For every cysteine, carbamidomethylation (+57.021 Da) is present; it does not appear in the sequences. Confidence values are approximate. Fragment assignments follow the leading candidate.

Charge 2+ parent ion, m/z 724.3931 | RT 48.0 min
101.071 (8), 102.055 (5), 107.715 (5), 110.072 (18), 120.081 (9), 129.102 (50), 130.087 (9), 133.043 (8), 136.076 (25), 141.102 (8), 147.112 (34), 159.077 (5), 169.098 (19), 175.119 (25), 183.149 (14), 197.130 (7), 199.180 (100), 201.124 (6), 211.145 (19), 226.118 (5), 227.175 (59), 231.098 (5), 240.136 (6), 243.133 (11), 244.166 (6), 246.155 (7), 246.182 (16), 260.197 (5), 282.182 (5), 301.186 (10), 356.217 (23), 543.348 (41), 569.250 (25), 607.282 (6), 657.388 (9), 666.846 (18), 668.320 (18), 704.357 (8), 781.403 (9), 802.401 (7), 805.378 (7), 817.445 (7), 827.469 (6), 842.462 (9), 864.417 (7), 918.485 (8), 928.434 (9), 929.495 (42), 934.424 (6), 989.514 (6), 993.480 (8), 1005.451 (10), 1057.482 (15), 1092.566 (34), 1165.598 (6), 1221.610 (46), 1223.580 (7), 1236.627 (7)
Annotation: 147.112 -> y(1); 246.182 -> y(2); 543.348 -> y(5); 657.388 -> y(6); 842.462 -> y(8); 929.495 -> y(9); 1092.566 -> y(10); 1221.610 -> y(11); 227.175 -> b(2); 356.217 -> b(3); 129.102 -> y(1)-H2O; 130.087 -> y(1)-NH3; 199.180 -> a(2); 201.124 -> int SL; 243.133 -> int IE; 102.055 -> immonium E; 136.076 -> immonium Y
Ranked matches:
  IIEYSNANPSLVK (very high, 99%)
Molecular formula: C65H106N16O21
Monoisotopic mass: 1446.7718 Da
Error: -0.1 ppm
Explained intensity: 57%
Bonds covered: 8 of 12
Neutral mass: 1446.772 Da

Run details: Species sampled: Nasonia vitripennis. Digestion protease: trypsin. The instrument used was Q Exactive HF.